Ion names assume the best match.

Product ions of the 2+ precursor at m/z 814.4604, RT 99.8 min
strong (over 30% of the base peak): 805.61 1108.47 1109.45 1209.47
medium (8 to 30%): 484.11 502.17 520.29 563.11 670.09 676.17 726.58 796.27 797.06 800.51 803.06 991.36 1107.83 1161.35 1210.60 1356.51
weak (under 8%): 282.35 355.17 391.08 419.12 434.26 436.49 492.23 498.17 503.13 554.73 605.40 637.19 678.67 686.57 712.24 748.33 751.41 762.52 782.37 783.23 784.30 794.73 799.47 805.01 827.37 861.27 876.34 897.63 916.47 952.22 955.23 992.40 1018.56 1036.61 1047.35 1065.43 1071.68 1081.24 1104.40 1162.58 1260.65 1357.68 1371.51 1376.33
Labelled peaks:
ion	m/z
y6	712.24
y7 +A	783.23
y10 +PDL	1108.47
y10++	554.73
y11 +T	1209.47
y11++	605.40
y12 +F	1356.51
y12++	678.67
b5	520.29
b9	916.47
b5-H2O	502.17
b8-H2O	827.37
a4	391.08
a5	492.23
precursor-H2O++	805.61
b5-H2O iso1	503.13
y7 iso1	784.30
y10 iso1	1109.45
y11 iso1	1210.60
y12 iso1	1357.68
Top hit: TGLFTPDLAFEAIVK(+6) (high, 99%)
Modifications: a heavy SILAC label on K15
Elemental formula: C71[13C]6H120N16O22
Precursor error: +6.0 ppm
Bond coverage: 5 of 14
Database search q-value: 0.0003
From protein: Dynamin-2 (Dnm2, P39054)
Location: 400-414
Observed mass: 1626.906 Da
Order not fixed by the main ion series: T1-L3, P6-L8, F10-K15

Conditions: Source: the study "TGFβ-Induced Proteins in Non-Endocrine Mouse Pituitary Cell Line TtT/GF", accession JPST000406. This sample is of Mus musculus origin. TtT/GF cells SILAC-labelled (light Arg/Lys vs 13C6 Arg/Lys); vehicle (light) mixed with TGFβ or SB431542 (heavy) samples; proteins fractionated into about 24 fractions; LC-MS/MS on LTQ Orbitrap. The sample: strain: TtT/GF; material: cultured cells; silac mix: vehicle (light) and SB431542 TGFβ receptor I inhibitor (heavy); fraction: fraction 3. Cleavage enzyme: trypsin. The instrument was LTQ Orbitrap. The fragment scans are low resolution (about ±0.5 m/z).